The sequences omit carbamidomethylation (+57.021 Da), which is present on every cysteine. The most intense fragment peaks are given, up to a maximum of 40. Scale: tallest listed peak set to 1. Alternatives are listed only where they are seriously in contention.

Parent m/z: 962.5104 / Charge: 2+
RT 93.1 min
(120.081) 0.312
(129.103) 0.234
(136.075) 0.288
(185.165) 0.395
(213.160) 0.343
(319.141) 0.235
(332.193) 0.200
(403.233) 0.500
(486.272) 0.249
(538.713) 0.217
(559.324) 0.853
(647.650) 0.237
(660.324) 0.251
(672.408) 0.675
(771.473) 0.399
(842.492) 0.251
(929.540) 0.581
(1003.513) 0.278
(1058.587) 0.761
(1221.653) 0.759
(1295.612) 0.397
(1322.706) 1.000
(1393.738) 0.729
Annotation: 120.08 = imm. F | 129.10 = y1-18 | 136.08 = imm. Y | 185.17 = a2 | 213.16 = b2 | 319.14 = internal-GNF | 332.19 = y3 | 403.23 = y4 | 559.32 = y6 | 672.41 = y7 | 771.47 = y8 | 929.54 = y10 | 1058.59 = y11 | 1221.65 = y12 | 1322.71 = y13 | 1393.74 = y14
Best match: IVGNFATYESAVLGVANAK (0.99)
Calculated mass: 1923.0102 Da; Explained intensity: 81%; Backbone bonds with an ion: 11 of 18; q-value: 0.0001; Precursor neutral mass: 1923.006 Da; Order not shown by the fragments: I1-V2, G3-F5, S10-A11, G14-V15, N17-K19

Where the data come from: Source organism: Lathyrus oleraceus. Conditions of this sample: material: chloroplast membrane fraction; extract: sucrose gradient membrane fraction, in-gel tryptic digest. Enzyme used for proteolysis: trypsin. The experiment used Orbitrap Eclipse as its mass spectrometer.